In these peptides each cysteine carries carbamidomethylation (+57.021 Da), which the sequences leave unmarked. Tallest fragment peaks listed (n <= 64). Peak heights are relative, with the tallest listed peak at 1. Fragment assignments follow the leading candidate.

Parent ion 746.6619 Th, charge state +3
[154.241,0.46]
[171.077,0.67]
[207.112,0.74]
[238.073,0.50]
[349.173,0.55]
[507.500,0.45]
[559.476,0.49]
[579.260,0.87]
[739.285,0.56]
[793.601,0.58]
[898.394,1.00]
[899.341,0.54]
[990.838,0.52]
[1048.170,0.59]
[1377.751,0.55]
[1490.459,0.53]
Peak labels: {"349.173": "y3 +SDK", "579.260": "y5 +TE", "739.285": "y6 +C", "899.341": "y7 +C", "898.394": "b7", "207.112": "a2"}
Proposed sequence: YAEKYNEVLTQCCTESDK, probability 90%
Modified residues: only the fixed ones
Error: +1.0 ppm
Backbone bonds with an ion: 5 of 17
Source protein: Albumin (Alb, P02770)
Order taken from the database: Y1-E7, V8-Q11, T14-E15, S16-K18

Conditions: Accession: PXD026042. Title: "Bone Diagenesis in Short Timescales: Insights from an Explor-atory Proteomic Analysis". The biological source of the sample is Rattus rattus. Conditions of this sample: material: limb bone; extract: acid-insoluble guanidine hydrochloride extract. The enzyme used for digestion was trypsin. Recorded on Q Exactive HF.